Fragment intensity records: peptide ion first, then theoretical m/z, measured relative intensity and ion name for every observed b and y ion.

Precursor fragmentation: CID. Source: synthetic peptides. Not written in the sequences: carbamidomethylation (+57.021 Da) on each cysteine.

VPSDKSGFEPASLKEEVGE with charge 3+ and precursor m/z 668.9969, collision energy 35
    529.772,"100" "y10^2+"
    947.447,"94" "b9"
    890.447,"61" "y8"
    474.227,"46" "b9^2+"
    1058.536,"38" "y10"
    690.330,"37" "y6"
    803.415,"31" "y7"
    558.272,"28" "b11^2+"
    601.788,"22" "b12^2+"
    205.082,"17" "y2"
    614.314,"15" "b6"
    961.484,"15" "y9"
    722.378,"15" "b14^2+"
    658.330,"11" "b13^2+"
    818.404,"9" "b8"
    562.235,"9" "y5"
    522.753,"8" "b10^2+"
    304.150,"8" "y3"
    594.293,"8" "y11^2+"
    527.282,"4" "b5"
    399.187,"4" "b4"
    433.193,"3" "y4"
    1115.537,"3" "b11"
    197.128,"2" "b2"
    409.706,"2" "b8^2+"
    696.338,"2" "y13^2+"
    1315.653,"2" "b13"
    445.727,"2" "y8^2+"
    402.211,"2" "y7^2+"
    481.245,"1" "y9^2+"
    284.160,"1" "b3"
    1187.579,"1" "y11"
    1044.500,"1" "b10"
    1202.569,"1" "b12"
    671.336,"1" "b7"
    307.661,"1" "b6^2+"
    264.145,"1" "b5^2+"
    336.172,"1" "b7^2+"
    1606.796,"1" "y15"
    1334.647,"1" "y12"
    1391.669,"1" "y13"
    1478.701,"1" "y14"

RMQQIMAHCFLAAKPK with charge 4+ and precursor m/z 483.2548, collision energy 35
    637.331,"100" "y11^2+"
    652.296,"61" "b10^2+"
    514.335,"41" "y5"
    544.266,"40" "b4"
    571.811,"39" "y10^2+"
    443.298,"22" "y4"
    708.839,"21" "b11^2+"
    536.292,"16" "y9^2+"
    416.207,"16" "b3"
    693.873,"13" "y12^2+"
    657.350,"13" "b5"
    425.223,"12" "y11^3+"
    467.763,"11" "y8^2+"
    435.200,"11" "b10^3+"
    329.179,"9" "b5^2+"
    372.261,"9" "y3"
    430.217,"8" "b7^2+"
    595.302,"8" "b15^3+"
    578.762,"8" "b9^2+"
    244.166,"7" "y2"
    357.864,"7" "y9^3+"
    548.290,"6" "y14^3+"
    257.671,"6" "y5^2+"
    288.149,"5" "b2"
    272.637,"5" "b4^2+"
    386.177,"5" "b9^3+"
    744.357,"5" "b12^2+"
    394.699,"4" "b6^2+"
    627.419,"4" "y6"
    381.543,"4" "y10^3+"
    757.902,"4" "y13^2+"
    496.574,"4" "b12^3+"
    498.747,"4" "b8^2+"
    147.113,"3" "y1"
    505.604,"3" "y13^3+"
    312.177,"3" "y8^3+"
    314.213,"2" "y6^2+"
    222.152,"2" "y4^2+"
    208.607,"2" "b3^2+"
    934.518,"2" "y8"
    774.487,"2" "y7"
    186.634,"2" "y3^2+"
    520.253,"1" "b13^3+"
    788.391,"1" "b6"
    172.116,"1" "y5^3+"
    209.811,"1" "y6^3+"
    859.428,"1" "b7"
    148.437,"1" "y4^3+"
    996.487,"1" "b8"
    144.578,"1" "b2^2+"
    1273.654,"1" "y11"
    892.449,"1" "b15^2+"
    1071.577,"1" "y9"

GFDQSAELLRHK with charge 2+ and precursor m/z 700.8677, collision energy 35
    1117.564,"100" "b10"
    541.309,"85" "y9^2+"
    440.273,"53" "y3"
    627.815,"52" "b11^2+"
    666.441,"51" "y5"
    953.553,"51" "y8"
    553.357,"44" "y4"
    1254.623,"43" "b11"
    866.521,"42" "y7"
    598.823,"41" "y10^2+"
    795.484,"40" "y6"
    672.357,"38" "y11^2+"
    535.215,"22" "b5"
    848.378,"21" "b8"
    961.463,"18" "b9"
    284.172,"14" "y2"
    320.124,"10" "b3"
    735.294,"9" "b7"
    1196.638,"8" "y10"
    477.280,"8" "y8^2+"
    606.252,"6" "b6"
    559.285,"5" "b10^2+"
    448.183,"4" "b4"
    1081.611,"3" "y9"
    433.764,"3" "y7^2+"
    205.097,"2" "b2"
    398.245,"2" "y6^2+"

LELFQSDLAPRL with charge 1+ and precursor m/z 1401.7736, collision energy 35
    1288.690,"100" "y11"
    1159.647,"65" "y10"
    569.377,"46" "y5"
    1270.679,"16" "b11"
    1046.563,"10" "y9"
    456.293,"9" "y4"
    684.404,"3" "y6"
    1017.525,"3" "b9"
    771.436,"2" "y7"
    833.404,"2" "b7"
    899.495,"2" "y8"
    946.488,"1" "b8"
    631.345,"1" "b5"
    503.286,"1" "b4"
    718.377,"1" "b6"
    1114.578,"1" "b10"

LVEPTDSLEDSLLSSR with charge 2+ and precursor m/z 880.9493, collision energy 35
    710.352,"100" "y13^2+"
    1419.696,"69" "y13"
    661.825,"33" "y12^2+"
    906.453,"32" "y8"
    662.383,"32" "y6"
    777.410,"25" "y7"
    1106.569,"24" "y10"
    349.183,"24" "y3"
    462.267,"17" "y4"
    1019.537,"15" "y9"
    1221.596,"11" "y11"
    1412.716,"9" "b13"
    1548.739,"9" "y14"
    342.202,"8" "b3"
    855.446,"8" "b8"
    575.351,"7" "y5"
    1099.515,"6" "b10"
    655.330,"6" "b6"
    984.488,"6" "b9"
    1299.631,"5" "b12"
    742.362,"4" "b7"
    1322.643,"4" "y12"
    262.151,"3" "y2"
    1186.547,"2" "b11"
    1499.748,"2" "b14"
    540.303,"1" "b5"
    1586.780,"1" "b15"
    611.302,"1" "y11^2+"
    510.272,"1" "y9^2+"
    439.255,"1" "b4"
    553.788,"1" "y10^2+"
    1647.807,"1" "y15"

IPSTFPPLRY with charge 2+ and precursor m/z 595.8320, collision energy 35
    645.372,"100" "y5"
    539.290,"81" "y9^2+"
    546.292,"29" "b5"
    980.520,"22" "y8"
    792.440,"20" "y6"
    893.488,"9" "y7"
    505.295,"9" "b9^2+"
    323.190,"7" "y5^2+"
    548.319,"7" "y4"
    396.724,"5" "y6^2+"
    399.224,"4" "b4"
    1077.573,"4" "y9"
    211.144,"3" "b2"
    338.182,"3" "y2"
    298.176,"2" "b3"
    853.482,"2" "b8"
    643.345,"1" "b6"
    490.764,"1" "y8^2+"
    740.398,"1" "b7"
    1009.583,"1" "b9"
    451.266,"1" "y3"
    447.248,"1" "y7^2+"
    182.081,"1" "y1"

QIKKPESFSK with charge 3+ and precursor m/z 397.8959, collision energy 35
    498.340,"100" "b4"
    523.287,"50" "b9^2+"
    475.769,"30" "y8^2+"
    347.674,"29" "y6^2+"
    411.721,"10" "y7^2+"
    468.245,"10" "y4"
    532.311,"9" "y9^2+"
    147.113,"7" "y1"
    694.341,"6" "y6"
    479.771,"5" "b8^2+"
    381.213,"5" "y3"
    370.245,"4" "b3"
    597.288,"2" "y5"
    242.150,"2" "b2"
    234.145,"2" "y2"
    234.626,"2" "y4^2+"
    822.436,"1" "y7"
    299.148,"1" "y5^2+"
    185.626,"1" "b3^2+"
    724.435,"1" "b6"
    406.237,"1" "b7^2+"
    595.393,"1" "b5"
    191.110,"1" "y3^2+"
    117.576,"1" "y2^2+"
    950.531,"1" "y8"
    811.467,"1" "b7"

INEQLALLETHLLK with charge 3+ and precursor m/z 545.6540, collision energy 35
    704.414,"100" "y12^2+"
    761.435,"100" "y13^2+"
    575.863,"20" "y10^2+"
    519.321,"19" "y9^2+"
    639.893,"19" "y11^2+"
    740.430,"14" "y6"
    228.134,"10" "b2"
    427.261,"8" "y7^2+"
    853.514,"8" "y7"
    483.803,"8" "y8^2+"
    611.388,"6" "y5"
    744.925,"6" "b13^2+"
    631.841,"5" "b11^2+"
    782.441,"5" "b7"
    357.177,"4" "b3"
    669.357,"4" "b6"
    510.340,"3" "y4"
    966.598,"3" "y8"
    485.235,"3" "b4"
    598.320,"2" "b5"
    1037.635,"2" "y9"
    373.281,"2" "y3"
    688.383,"2" "b12^2+"
    260.197,"1" "y2"
    1150.719,"1" "y10"
    370.719,"1" "y6^2+"
    306.197,"1" "y5^2+"
    895.525,"1" "b8"
    1375.758,"1" "b12"
    1262.674,"1" "b11"
    1024.567,"1" "b9"
    255.674,"1" "y4^2+"
    1278.778,"1" "y11"
    1125.615,"1" "b10"
    187.144,"1" "y3^2+"

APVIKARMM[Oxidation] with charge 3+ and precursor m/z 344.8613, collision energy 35
    432.743,"100" "y7^2+"
    481.270,"62" "y8^2+"
    434.265,"11" "b8^2+"
    169.097,"8" "b2"
    383.209,"7" "y6^2+"
    326.667,"5" "y5^2+"
    262.620,"1" "y4^2+"
    524.232,"1" "y4"
    652.327,"1" "y5"
    268.166,"1" "b3"
    166.053,"1" "y1"
    297.094,"1" "y2"
    453.195,"1" "y3"
    509.345,"1" "b5"
    381.250,"1" "b4"
    227.101,"1" "y3^2+"
    255.176,"1" "b5^2+"
    765.411,"1" "y6"
    290.694,"1" "b6^2+"
    736.483,"1" "b7"
    864.479,"1" "y7"
    580.382,"1" "b6"